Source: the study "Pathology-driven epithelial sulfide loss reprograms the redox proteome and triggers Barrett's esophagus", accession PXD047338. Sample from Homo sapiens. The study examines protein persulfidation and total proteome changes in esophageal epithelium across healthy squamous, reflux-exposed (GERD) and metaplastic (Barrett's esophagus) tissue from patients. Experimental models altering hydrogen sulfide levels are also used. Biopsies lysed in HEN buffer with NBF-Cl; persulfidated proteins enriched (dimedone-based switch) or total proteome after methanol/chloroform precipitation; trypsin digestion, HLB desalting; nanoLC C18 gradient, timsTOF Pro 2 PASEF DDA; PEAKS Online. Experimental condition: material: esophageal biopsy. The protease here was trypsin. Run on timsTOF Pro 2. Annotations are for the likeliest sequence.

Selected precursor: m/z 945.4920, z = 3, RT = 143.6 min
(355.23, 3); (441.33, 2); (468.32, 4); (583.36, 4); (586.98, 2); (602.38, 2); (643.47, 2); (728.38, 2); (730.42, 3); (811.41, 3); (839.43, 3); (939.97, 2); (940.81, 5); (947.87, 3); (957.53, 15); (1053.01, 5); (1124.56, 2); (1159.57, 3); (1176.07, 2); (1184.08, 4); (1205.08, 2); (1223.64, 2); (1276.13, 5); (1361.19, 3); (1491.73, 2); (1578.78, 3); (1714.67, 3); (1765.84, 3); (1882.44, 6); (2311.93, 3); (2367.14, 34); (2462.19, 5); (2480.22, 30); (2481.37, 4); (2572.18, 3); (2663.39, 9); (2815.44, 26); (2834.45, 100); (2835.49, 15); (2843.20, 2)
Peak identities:
y6	602.38
y9	957.53
y19^2	1053.01
y21	2367.14
y21^2	1184.08
y22	2480.22
y23^2	1276.13
y25^2	1361.19
b4	355.23
b5	468.32
b7	730.42
y22-18	2462.19
parent	2834.45
Call: LGLALN(deam)FSVFHYEIANSPEEAISLAK
Est. probability: 0.65
Runners-up: LGLALNFSVFHYEIAN(deam)SPEEAISLAK [0.20]; another sequence or form [0.15]
Organism: Homo sapiens
Precursor neutral mass: 2833.454 Da